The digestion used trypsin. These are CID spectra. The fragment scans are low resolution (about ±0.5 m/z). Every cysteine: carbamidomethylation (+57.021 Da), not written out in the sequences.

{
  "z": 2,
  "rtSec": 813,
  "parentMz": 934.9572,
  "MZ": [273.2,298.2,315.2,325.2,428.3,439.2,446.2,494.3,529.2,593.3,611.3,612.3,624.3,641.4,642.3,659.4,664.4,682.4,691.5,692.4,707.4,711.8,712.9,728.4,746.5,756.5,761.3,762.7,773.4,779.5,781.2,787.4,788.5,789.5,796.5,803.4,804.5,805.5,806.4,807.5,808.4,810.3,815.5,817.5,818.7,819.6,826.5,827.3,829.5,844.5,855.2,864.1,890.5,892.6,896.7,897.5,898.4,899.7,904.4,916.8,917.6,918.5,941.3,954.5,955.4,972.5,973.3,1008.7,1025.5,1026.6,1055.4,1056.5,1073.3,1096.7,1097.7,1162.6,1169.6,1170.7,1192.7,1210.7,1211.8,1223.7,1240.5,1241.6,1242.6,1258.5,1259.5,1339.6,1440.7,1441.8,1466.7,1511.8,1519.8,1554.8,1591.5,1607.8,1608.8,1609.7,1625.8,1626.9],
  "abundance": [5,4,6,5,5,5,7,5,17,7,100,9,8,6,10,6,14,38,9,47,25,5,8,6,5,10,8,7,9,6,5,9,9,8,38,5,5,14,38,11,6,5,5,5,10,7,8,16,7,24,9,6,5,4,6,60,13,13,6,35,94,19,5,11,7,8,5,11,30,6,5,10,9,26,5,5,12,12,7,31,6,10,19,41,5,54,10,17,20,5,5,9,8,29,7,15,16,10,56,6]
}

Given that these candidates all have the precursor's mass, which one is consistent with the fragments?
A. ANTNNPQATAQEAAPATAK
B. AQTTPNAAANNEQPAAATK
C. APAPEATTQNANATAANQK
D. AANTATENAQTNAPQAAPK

D
Matches (b and y ions) = 3 for A, 4 for B, 3 for C and 23 for D.

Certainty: 0.99
Matched peaks: 298.2 is y3-NH3, 315.2 is y3, 593.3 is y6-H2O, 611.3 is y6, 612.3 is y6 isotope, 641.4 is b7-H2O, 642.3 is b7-NH3, 659.4 is b7, 664.4 is y7-H2O, 682.4 is y7, 756.5 is b8-NH3 or y15++, 773.4 is b8, 779.5 is y8-NH3, 796.5 is y8, 826.5 is b9-H2O, 827.3 is b9-NH3, 844.5 is b9, 864.1 is y17++, 897.5 is y9, 898.4 is y9 isotope, 899.7 is y18++, 954.5 is b10-H2O, 972.5 is b10, 973.3 is b10 isotope, 1025.5 is y10, 1026.6 is y10 isotope, 1055.4 is b11-H2O, 1056.5 is b11-NH3, 1073.3 is b11, 1096.7 is y11, 1097.7 is y11 isotope, 1169.6 is b12-H2O, 1192.7 is y12-H2O, 1210.7 is y12, 1211.8 is y12 isotope, 1240.5 is b13-H2O, 1241.6 is b13-NH3, 1242.6 is b13-NH3 isotope, 1258.5 is b13, 1259.5 is b13 isotope, 1339.6 is y13, 1440.7 is y14, 1441.8 is y14 isotope, 1466.7 is b15-NH3, 1511.8 is y15, 1554.8 is b16, 1607.8 is b17-H2O, 1608.8 is b17-NH3, 1609.7 is b17-NH3 isotope, 1625.8 is b17, 1626.9 is b17 isotope